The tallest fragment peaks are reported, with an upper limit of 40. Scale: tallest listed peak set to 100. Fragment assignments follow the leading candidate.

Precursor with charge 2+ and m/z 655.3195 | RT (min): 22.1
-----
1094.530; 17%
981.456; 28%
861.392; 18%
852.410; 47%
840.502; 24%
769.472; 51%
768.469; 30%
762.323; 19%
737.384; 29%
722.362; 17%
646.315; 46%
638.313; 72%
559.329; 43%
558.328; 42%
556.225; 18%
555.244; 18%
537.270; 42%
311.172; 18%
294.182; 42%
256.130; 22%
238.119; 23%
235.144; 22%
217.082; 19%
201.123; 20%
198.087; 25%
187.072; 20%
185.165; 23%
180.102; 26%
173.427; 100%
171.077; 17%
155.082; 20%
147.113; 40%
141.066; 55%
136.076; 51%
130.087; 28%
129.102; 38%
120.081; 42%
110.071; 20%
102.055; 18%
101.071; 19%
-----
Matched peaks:
  101.07 a1
  102.06 imm(E)
  120.08 imm(F)
  129.10 y1-H2O
  130.09 y1-NH3
  147.11 y1
  187.07 internal-GE
  198.09 b2-H2O
  201.12 internal-SL
  294.18 y2
  311.17 b3-H2O
  537.27 y5
  555.24 b5-H2O
  556.23 b5-NH3
  638.31 y6
  646.32 prec-H2O^2
  737.38 y7
  852.41 y8
  981.46 y9
  1094.53 y10
Candidate peptides:
* QSLEDVTGGEFK (prob. 99%)
Formula: C56H88N14O22 | Theoretical neutral mass: 1308.6198 Da | Error: +3.6 ppm | Matched intensity: 49% | Bonds covered: 8 of 11 | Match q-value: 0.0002 | Measured neutral mass: 1308.624 Da | Stretches of unproven order: Q1-S2, G8-E10

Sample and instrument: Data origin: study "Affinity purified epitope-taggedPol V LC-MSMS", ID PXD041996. Species of origin: Arabidopsis thaliana. Sample details: strain: T87 cell line; material: cultured cells; genotype: stably expressing 3xFLAG-10xHis-NRPE1 and GFP; extract: anti-FLAG affinity purified Pol V complex; medium: JPL3 medium. The enzyme used for digestion was trypsin. Spectra from Q Exactive, fragmentation method HCD.